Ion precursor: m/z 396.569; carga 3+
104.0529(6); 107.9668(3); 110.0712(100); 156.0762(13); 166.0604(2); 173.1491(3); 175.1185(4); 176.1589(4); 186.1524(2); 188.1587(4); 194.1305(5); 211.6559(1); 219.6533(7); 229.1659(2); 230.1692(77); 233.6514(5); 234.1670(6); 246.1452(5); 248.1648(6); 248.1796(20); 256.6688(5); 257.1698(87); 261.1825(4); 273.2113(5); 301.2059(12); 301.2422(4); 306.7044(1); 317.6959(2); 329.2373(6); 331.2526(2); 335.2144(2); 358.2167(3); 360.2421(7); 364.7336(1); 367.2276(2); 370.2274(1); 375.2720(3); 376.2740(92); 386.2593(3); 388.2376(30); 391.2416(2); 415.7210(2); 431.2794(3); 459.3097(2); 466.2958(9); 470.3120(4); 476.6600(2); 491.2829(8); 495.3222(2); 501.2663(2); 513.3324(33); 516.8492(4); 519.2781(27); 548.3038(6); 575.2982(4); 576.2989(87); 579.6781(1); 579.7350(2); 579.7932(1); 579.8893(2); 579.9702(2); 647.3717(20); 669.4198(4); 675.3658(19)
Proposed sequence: [TMT6plex]-ASMGVHK[TMT6plex] [confident]
Modifications: a TMT 6/10/11-plex tag on the N-terminus and a TMT 6/10/11-plex tag on K7
Molecular formula: C46[13C]8H92N12[15N]2O13S
Matched intensity: 79%
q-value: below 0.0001
From protein: Protein FAM91A1 (Fam91a1, Q3UVG3)
Location: 632-638
Species: Mus musculus
Neutral mass: 1186.685 Da
Peak identities:
y1+: 376.2740
y2+: 513.3324
y2++: 257.1698
y3++: 306.7044
y4+: 669.4198
y4++: 335.2144
b1+: 301.2059
b2+: 388.2376
b3+: 519.2781
b4+: 576.2989
b5+: 675.3658
y2-H2O+: 495.3222
b2-H2O+: 370.2274
b3-H2O+: 501.2663
a1+: 273.2113
a2+: 360.2421
a3+: 491.2829
a4+: 548.3038
a5+: 647.3717
Imm-M: 104.0529
Imm-H: 110.0712
cleaved tag: 230.1692

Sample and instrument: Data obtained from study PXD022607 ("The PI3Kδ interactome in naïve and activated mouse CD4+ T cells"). Sample origin: Mus musculus. Conditions of this sample: material: CD4+ T cell blasts; extract: streptavidin affinity purification; mixed: p110δ-AviTag vs control pull-down, unstimulated vs TCR-stimulated. Cleaved with trypsin. Mass spectrometer: Q Exactive Plus. Fragmentation method: HCD.